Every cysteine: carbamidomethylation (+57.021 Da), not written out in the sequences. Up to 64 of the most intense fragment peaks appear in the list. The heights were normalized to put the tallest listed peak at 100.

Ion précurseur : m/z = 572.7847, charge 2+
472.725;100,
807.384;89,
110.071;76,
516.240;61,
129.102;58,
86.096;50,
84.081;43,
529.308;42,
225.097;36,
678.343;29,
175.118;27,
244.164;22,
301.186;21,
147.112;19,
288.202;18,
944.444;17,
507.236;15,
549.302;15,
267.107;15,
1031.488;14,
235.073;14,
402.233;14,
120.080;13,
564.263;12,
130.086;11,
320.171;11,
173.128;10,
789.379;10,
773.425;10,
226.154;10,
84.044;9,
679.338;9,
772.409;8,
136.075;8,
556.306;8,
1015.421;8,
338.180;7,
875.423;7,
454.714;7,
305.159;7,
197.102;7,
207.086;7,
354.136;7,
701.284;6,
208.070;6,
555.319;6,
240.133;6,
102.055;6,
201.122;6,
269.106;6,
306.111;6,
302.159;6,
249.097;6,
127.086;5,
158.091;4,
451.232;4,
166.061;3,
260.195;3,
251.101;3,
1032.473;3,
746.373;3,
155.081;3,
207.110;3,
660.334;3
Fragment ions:
- 84.044: immonium E-H2O
- 84.081: immonium K-NH3
- 86.096: immonium L/I
- 102.055: immonium E
- 110.071: immonium H
- 120.080: immonium F
- 127.086: internal GP-CO
- 129.102: y1-H2O
- 130.086: y1-NH3
- 147.112: y1
- 155.081: internal GP
- 173.128: a2
- 197.102: internal SH-CO
- 201.122: b2
- 207.086: internal SH-H2O
- 225.097: internal SH
- 226.154: y2-H2O
- 244.164: y2
- 249.097: internal HE-H2O
- 267.107: internal HE
- 301.186: y3
- 320.171: b3-H2O
- 338.180: b3
- 354.136: internal SHE
- 402.233: y4
- 472.725: y8++
- 507.236: y9-H2O++
- 516.240: y9++
- 549.302: y5
- 564.263: prec-NH3++
- 660.334: y6-H2O
- 678.343: y6
- 789.379: y7-H2O
- 807.384: y7
- 944.444: y8
Best hit: ISHEEFTGPK
Match confidence: almost certain
Other contenders: none
Calculated monoisotopic mass: 1143.5560 Da
Intensity explained: 76%
Backbone bonds with an ion: 9 of 9
Protein: peptidylprolyl isomerase (MEDL_39664, A0A8S3T477)
Protein positions: 155-164
Taxon: Mytilus edulis
Precursor neutral mass: 1143.555 Da

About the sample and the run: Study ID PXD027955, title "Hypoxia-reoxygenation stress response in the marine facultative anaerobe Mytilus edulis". Sample: Mytilus edulis. Sample conditions: material: digestive gland mitochondria; extract: phosphoprotein enrichment; treatment: hypoxia-reoxygenation (10 min anoxia, 15 min reoxygenation). Cleavage enzyme: trypsin. Source instrument: Q Exactive.